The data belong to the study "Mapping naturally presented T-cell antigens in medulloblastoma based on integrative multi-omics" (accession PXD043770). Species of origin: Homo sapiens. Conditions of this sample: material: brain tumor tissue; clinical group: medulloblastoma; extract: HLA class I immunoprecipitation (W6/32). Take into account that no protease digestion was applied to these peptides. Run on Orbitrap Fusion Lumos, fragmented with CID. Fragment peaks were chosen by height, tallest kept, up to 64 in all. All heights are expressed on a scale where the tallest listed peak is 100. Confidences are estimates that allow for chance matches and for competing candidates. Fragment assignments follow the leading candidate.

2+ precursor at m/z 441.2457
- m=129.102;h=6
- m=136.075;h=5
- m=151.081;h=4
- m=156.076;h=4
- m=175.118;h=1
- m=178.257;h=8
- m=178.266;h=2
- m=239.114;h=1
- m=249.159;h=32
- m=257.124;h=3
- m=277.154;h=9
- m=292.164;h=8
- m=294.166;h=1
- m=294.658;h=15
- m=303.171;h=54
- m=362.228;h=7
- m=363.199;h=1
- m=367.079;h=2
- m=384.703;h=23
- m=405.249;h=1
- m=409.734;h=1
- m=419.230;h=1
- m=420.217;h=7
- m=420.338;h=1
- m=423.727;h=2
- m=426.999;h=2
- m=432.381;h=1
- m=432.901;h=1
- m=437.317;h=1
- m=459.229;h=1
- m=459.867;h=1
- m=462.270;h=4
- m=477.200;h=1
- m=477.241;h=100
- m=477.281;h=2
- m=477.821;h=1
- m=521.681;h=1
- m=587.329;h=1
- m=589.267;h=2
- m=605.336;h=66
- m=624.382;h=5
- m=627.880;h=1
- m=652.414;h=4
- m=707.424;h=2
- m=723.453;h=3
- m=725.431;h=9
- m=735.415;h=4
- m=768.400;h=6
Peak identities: y1 175.118, y3 363.199, y4 420.217, y5 477.241, y6 605.336, y6^2 303.171, y7 768.400, y7^2 384.703, b2 277.154, b3 405.249, b4 462.270, y5-H2O 459.229, y6-H2O 587.329, y6-H2O^2 294.166, y6-NH3^2 294.658, a2 249.159, int YK 292.164, imm(Y) 136.075
Shortlist:
1. IYKGGTSR (almost certain)
Mods: none
Intensity explained: 80%
Species: Homo sapiens
Neutral mass: 880.477 Da
Stretches of unproven order: T6-S7